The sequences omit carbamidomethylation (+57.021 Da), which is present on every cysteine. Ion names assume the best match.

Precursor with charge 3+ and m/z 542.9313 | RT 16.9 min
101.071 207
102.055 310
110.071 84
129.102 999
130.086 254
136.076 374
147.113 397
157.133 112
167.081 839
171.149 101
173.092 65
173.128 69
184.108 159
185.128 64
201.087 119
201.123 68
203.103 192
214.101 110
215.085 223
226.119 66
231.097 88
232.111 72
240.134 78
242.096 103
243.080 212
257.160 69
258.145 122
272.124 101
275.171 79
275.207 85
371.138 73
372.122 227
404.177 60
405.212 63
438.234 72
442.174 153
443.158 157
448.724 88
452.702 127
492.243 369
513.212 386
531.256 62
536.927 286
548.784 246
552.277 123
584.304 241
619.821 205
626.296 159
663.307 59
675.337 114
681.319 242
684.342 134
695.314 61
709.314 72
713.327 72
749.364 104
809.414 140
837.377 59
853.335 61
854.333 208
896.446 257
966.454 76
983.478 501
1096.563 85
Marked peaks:
ion	m/z
y1 +K	147.113
y2 +Q	275.171
y3 +Y	438.234
y4 +N	552.277
y5 +E	681.319
y6 +K	809.414
y6(2+)	405.212
y7 +S	896.446
y7(2+)	448.724
y8 +S	983.478
y8(2+)	492.243
y9 +L	1096.563
y9(2+)	548.784
y10(2+) +A	584.304
y11(2+) +A	619.821
y12(2+) +E	684.342
y1-H2O	129.102
y1-NH3	130.086
y2-H2O	257.160
y2-NH3	258.145
y5-H2O	663.307
y8-NH3	966.454
y12-H2O(2+)	675.337
b2-H2O	242.096
b2-NH3	243.080
b3-H2O	371.138
b3-NH3	372.122
b4-H2O	442.174
b4-NH3	443.158
b5-H2O	513.212
b6-H2O	626.296
b7-H2O	713.327
a1	101.071
a2	232.111
prec-H2O(3+)	536.927
int. AL-CO	157.133
int. EA-CO	173.092
int. LS-CO	173.128
int. AL	185.128
int. EA	201.087
int. LS	201.123
int. EAA	272.124
immonium E	102.055
immonium Y	136.076
Proposed peptides:
- QMEAALSSKENYQK (99%)
Modifications: none
Molecular formula: C68H111N19O25S
Precursor mass error: +0.1 ppm
Matched intensity: 75%
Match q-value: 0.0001

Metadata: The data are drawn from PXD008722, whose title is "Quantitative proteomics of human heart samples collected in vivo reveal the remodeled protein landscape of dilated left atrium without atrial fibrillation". Sample species: Homo sapiens. Sample conditions: material: right atrium biopsy; clinical group: mitral valve regurgitation; fraction: 10. Protein digestion was performed with trypsin. Instrument: Q Exactive; fragmentation: HCD.